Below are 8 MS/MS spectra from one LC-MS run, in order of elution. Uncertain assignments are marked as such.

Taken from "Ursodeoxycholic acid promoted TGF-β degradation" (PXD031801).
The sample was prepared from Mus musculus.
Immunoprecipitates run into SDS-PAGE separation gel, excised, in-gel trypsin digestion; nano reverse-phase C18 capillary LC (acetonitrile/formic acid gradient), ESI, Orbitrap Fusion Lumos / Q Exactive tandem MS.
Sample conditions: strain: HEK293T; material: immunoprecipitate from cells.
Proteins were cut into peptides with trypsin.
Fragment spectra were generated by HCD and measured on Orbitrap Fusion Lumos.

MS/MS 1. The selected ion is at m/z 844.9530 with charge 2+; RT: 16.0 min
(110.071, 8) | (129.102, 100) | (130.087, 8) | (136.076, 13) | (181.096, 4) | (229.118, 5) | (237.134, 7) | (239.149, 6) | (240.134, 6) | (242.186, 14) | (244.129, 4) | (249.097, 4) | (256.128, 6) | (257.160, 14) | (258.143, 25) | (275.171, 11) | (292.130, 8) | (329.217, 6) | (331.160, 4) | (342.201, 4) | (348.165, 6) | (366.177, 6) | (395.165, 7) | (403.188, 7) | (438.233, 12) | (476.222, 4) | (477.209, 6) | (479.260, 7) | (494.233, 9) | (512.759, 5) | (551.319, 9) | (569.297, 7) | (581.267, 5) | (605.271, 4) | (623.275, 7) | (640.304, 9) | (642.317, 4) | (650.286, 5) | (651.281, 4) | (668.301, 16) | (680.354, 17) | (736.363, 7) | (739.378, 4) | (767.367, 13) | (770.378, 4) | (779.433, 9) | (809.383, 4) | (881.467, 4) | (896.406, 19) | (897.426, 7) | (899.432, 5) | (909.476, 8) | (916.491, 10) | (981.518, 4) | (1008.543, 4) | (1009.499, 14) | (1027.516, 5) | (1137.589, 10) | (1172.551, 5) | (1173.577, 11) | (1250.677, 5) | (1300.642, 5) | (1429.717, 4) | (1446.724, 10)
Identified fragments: 275.171 y2 +QK; 438.233 y3 +Y; 551.319 y4 +L; 680.354 y5 +E; 779.433 y6 +V; 916.491 y7 +H; 1173.577 y9 +EQ; 1446.724 y12 +SSV; 242.186 b2 +LK; 329.217 b3 +S; 909.476 b8; 1008.543 b9 +V; 1137.589 b10 +E; 569.297 b10++; 1250.677 b11 +L; 129.102 y1-H2O; 130.087 y1-NH3; 257.160 y2-H2O; 258.143 y2-NH3; 1027.516 y8-NH3; 342.201 internal VEL; 348.165 internal HVE-H2O; 366.177 internal HVE; 395.165 internal EQH; 479.260 internal HVEL; 494.233 internal VEQH; 110.071 H immonium; 136.076 Y immonium
Peptide call: LKSSVEQHVELYQK isolated at M+1
Est. probability: 99%
Share of listed intensity explained: 61%

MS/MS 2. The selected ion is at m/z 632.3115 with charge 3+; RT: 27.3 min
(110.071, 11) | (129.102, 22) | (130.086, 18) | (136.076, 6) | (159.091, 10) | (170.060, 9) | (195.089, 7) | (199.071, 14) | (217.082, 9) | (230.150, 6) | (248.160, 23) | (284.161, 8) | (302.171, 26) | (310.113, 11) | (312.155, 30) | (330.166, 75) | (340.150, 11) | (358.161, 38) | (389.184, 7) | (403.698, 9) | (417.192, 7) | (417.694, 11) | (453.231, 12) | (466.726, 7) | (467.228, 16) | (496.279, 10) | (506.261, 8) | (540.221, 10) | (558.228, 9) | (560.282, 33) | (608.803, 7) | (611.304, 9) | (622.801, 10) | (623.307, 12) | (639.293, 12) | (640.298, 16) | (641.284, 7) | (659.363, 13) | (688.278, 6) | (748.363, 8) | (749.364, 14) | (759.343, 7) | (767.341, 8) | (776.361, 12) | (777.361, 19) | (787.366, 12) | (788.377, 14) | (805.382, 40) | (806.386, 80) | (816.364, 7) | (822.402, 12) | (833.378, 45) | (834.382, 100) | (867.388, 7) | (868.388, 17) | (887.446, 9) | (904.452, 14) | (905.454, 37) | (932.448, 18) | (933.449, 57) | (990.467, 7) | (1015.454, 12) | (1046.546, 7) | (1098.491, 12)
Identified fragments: nothing assigned
Peptide call: no confident match

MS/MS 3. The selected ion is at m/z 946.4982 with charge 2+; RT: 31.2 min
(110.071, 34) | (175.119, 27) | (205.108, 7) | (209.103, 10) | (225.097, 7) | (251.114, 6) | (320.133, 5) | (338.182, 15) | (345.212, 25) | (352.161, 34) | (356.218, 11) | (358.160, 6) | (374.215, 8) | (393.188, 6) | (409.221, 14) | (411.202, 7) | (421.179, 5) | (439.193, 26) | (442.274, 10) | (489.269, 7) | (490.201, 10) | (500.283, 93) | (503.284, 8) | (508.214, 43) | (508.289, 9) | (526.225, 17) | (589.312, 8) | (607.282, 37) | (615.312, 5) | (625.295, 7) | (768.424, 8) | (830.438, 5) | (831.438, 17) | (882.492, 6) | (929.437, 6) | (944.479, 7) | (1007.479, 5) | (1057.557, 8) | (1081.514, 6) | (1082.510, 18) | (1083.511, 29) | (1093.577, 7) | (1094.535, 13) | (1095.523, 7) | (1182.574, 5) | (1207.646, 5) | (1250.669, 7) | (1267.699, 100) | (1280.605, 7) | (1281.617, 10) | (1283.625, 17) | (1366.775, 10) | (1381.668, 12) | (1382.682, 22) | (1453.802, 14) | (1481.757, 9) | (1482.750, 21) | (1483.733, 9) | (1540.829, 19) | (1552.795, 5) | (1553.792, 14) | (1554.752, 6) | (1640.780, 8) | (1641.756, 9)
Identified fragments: 175.119 y1 +R; 500.283 y4 +PID; 615.312 y5 +D; 830.438 y7 +SK; 944.479 y8 +N; 1057.557 y9 +L; 1267.699 y11 +PL; 1366.775 y12 +V; 1453.802 y13 +S; 1540.829 y14 +S; 352.161 b3 +[+27.9949]-SVH; 439.193 b4 +S; 526.225 b5 +S; 625.295 b6 +V; 1250.669 y11-NH3; 421.179 b4-H2O; 508.214 b5-H2O; 607.282 b6-H2O; 225.097 internal HS; 110.071 H immonium
Peptide call: [+27.9949]-SVHSSVPLLNSKDPIDR
Est. probability: 80%
Next best: S[+27.9949]VHSSVPLLNSKDPIDR, probability 10%
Positional isomers that this scan does not fully resolve.

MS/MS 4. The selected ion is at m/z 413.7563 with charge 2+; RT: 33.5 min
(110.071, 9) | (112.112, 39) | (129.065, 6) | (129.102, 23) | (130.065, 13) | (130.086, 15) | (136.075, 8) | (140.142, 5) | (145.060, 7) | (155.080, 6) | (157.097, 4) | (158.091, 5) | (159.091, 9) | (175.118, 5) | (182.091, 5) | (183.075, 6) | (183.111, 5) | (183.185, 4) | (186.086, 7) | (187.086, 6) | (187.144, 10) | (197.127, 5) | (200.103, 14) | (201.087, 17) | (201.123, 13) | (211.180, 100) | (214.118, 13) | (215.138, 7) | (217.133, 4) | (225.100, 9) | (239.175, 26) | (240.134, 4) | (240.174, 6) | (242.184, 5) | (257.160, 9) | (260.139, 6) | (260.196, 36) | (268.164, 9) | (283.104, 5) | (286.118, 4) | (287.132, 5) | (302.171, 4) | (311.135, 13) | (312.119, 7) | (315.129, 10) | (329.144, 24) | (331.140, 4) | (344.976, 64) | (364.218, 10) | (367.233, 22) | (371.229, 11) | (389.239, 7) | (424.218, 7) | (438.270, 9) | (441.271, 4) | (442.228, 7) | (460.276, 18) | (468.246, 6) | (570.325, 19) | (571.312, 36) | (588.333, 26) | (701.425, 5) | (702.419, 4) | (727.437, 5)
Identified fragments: nothing assigned
Peptide call: unassigned

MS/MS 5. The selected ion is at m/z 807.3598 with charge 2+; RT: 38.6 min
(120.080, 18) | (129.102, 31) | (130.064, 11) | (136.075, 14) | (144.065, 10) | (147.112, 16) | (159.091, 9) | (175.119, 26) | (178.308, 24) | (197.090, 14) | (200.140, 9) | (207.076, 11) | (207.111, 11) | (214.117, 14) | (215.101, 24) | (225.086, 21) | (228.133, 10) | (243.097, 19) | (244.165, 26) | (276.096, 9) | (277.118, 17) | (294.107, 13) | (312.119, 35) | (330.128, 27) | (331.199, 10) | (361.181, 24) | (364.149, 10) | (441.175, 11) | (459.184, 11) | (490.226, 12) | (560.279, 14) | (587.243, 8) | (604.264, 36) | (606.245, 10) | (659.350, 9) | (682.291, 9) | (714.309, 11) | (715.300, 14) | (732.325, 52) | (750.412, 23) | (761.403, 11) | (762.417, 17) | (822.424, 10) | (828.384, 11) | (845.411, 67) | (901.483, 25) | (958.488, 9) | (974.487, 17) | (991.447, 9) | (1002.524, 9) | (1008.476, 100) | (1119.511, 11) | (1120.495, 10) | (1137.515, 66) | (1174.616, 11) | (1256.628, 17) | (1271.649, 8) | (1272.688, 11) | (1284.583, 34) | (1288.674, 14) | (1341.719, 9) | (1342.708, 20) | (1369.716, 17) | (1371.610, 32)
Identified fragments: 175.119 y1 +R; 361.181 y3 +GE; 490.226 y4 +E; 604.264 y5 +N; 732.325 y6 +Q; 845.411 y7 +L; 1008.476 y8 +Y; 1137.515 y9 +E; 1284.583 y10 +F; 1371.610 y11 +S; 243.097 b2 +[+42.0106]-EA; 330.128 b3 +S; 606.245 b5 +FE; 587.243 y5-NH3; 714.309 y6-H2O; 715.300 y6-NH3; 828.384 y7-NH3; 991.447 y8-NH3; 1119.511 y9-H2O; 1120.495 y9-NH3; 225.086 b2-H2O; 312.119 b3-H2O; 459.184 b4-H2O; 144.065 a1; 215.101 a2; 277.118 internal FE; 364.149 internal SFE; 120.080 F immonium; 136.075 Y immonium
Peptide call: [+42.0106]-EASFEYLQNEGER
Est. probability: 85%
Next best: another sequence or form, probability 15%
Share of listed intensity explained: 60%

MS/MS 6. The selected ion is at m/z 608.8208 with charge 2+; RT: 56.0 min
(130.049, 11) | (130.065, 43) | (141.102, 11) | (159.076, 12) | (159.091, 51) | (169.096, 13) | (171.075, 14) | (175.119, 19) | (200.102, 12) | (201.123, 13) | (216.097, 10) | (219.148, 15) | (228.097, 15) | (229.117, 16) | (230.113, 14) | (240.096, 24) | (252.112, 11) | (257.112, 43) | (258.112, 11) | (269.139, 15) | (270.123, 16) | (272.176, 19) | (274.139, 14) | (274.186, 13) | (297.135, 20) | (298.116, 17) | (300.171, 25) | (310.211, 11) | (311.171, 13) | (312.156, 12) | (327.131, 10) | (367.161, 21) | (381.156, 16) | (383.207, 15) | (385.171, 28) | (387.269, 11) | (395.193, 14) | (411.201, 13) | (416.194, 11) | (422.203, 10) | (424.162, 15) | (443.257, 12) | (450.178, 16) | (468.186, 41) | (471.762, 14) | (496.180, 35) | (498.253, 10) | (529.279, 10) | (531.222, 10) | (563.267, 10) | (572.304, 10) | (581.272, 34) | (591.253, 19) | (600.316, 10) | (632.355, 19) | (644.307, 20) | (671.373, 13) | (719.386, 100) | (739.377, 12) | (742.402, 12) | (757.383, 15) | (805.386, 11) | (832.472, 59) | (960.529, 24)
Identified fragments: 175.119 y1 +R; 274.186 y2 +V; 387.269 y3 +I; 632.355 y5 +NM; 719.386 y6 +S; 832.472 y7 +L; 960.529 y8 +Q; 257.112 b2 +[+27.9949]-VE; 385.171 b3 +Q; 498.253 b4 +L; 471.762 y8-H2O++; 367.161 b3-H2O; 229.117 a2
Peptide call: [+27.9949]-VEQLSNMIVR
Est. probability: 75%
Next best: another sequence or form, probability 25%

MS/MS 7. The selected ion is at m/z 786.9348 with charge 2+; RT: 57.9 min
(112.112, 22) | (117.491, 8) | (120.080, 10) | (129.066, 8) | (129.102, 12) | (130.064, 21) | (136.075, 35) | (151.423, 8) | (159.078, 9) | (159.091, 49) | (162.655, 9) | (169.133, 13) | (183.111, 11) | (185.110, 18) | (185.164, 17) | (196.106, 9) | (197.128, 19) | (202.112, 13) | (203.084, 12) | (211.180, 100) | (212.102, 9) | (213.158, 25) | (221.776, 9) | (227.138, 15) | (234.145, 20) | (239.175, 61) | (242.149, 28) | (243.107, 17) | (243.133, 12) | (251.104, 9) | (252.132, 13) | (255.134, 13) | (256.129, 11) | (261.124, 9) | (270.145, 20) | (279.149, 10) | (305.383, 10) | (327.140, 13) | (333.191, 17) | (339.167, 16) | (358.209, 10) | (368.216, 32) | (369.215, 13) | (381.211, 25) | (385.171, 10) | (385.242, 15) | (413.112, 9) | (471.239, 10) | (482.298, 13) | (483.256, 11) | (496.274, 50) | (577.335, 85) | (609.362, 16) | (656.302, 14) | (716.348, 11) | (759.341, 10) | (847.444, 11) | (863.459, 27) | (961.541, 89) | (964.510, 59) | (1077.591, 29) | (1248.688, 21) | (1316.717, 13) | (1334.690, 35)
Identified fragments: 234.145 y2 +SK; 381.211 y3 +F; 577.335 y5 +PV; 863.459 y8 +GQT; 964.510 y9 +T; 1077.591 y10 +L; 1334.690 y12 +EQ; 239.175 b2 +[+26.0157]-VL; 368.216 b3 +E; 496.274 b4 +Q; 609.362 b5 +L; 129.102 y1-H2O; 211.180 a2; 159.078 internal TG; 169.133 internal PV-CO; 197.128 internal PV; 242.149 internal QL; 243.133 internal LE; 120.080 F immonium
Peptide call: [+26.0157]-VLEQLTGQTPVFSK
Est. probability: 90%
Share of listed intensity explained: 47%

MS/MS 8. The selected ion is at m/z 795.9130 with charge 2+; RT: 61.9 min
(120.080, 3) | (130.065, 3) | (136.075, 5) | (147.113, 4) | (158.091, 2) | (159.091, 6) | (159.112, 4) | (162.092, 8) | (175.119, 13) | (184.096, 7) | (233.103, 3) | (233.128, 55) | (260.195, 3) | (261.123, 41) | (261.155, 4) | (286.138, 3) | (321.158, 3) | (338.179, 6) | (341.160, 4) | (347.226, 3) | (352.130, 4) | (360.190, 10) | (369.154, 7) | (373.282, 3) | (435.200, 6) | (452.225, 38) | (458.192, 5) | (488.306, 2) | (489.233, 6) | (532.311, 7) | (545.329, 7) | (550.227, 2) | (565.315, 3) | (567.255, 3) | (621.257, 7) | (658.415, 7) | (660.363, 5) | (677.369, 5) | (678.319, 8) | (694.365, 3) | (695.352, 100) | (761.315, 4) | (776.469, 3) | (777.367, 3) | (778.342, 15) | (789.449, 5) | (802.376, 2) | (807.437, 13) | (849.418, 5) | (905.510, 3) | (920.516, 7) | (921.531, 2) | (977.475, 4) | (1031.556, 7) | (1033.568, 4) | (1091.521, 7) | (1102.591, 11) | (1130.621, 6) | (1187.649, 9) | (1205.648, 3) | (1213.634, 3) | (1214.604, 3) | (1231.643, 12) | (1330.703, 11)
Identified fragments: 147.113 y1 +K; 260.195 y2 +I; 373.282 y3 +L; 488.306 y4 +D; 545.329 y5 +G; 658.415 y6 +L; 789.449 y7 +M; 1031.556 y9 +NQ; 1102.591 y10 +A; 1231.643 y11 +E; 1330.703 y12 +V; 261.123 b2 +[+26.0157]-AY; 360.190 b3 +V; 489.233 b4 +E; 802.376 b7 +ANQ; 1213.634 y11-H2O; 1214.604 y11-NH3; 233.128 a2; 286.138 internal LGD; 136.075 Y immonium
Peptide call: [+26.0157]-AYVEANQMLGDLIK
Est. probability: 85%
Next best: another sequence or form, probability 15%
Share of listed intensity explained: 36%